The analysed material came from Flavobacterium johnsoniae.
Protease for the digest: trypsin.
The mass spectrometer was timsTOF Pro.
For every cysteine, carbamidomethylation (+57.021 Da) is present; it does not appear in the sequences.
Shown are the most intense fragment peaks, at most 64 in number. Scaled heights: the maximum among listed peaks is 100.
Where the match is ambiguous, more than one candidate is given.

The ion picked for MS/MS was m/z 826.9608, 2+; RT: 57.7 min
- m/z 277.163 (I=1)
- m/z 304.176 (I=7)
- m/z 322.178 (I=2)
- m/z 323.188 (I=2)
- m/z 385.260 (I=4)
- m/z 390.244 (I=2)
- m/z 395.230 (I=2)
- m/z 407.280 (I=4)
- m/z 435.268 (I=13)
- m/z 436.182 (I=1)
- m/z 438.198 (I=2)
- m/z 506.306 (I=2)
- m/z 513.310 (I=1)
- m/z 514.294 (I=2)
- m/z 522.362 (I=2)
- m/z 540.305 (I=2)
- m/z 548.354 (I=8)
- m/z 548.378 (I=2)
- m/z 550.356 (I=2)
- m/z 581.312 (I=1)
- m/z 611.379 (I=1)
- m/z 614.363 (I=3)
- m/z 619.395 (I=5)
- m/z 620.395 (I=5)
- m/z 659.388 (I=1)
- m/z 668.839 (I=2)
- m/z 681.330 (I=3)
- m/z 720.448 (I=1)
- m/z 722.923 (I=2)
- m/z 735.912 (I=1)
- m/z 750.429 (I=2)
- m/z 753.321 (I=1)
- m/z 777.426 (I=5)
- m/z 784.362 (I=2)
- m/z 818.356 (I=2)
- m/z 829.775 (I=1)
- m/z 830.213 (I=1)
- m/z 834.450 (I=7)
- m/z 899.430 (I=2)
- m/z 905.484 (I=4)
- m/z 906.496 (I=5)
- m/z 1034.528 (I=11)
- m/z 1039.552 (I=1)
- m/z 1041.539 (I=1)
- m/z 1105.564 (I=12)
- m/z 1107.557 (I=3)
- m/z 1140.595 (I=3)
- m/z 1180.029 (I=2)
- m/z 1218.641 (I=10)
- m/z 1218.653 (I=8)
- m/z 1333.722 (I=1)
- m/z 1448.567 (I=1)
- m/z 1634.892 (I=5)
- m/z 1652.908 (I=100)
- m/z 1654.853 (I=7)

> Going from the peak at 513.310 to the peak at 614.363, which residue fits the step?
The spacing of 101.053 matches threonine (T), whose residue mass is 101.048.

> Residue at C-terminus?
Arginine, written R.

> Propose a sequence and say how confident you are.
HALLLAEAGYTQPIR, very high, 99%

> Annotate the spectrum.
304.176 is b(3)-18; 385.260 is y(3); 407.280 is a(4); 435.268 is b(4); 513.310 is y(4); 548.354 is b(5); 614.363 is y(5); 619.395 is b(6); 722.923 is y(13)^2; 777.426 is y(6); 834.450 is y(7); 905.484 is y(8); 1034.528 is y(9); 1039.552 is b(10); 1105.564 is y(10); 1140.595 is b(11); 1218.653 is y(11); 1652.908 is p

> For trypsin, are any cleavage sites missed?
Missed sites: 0.

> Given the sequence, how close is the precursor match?
Referenced to the computed m/z of 826.9596, the error is +1.5 ppm.

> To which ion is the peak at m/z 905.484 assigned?
m/z 905.484 is due to y(8), that is, the last 8 residues (AGYTQPIR), charge 1+.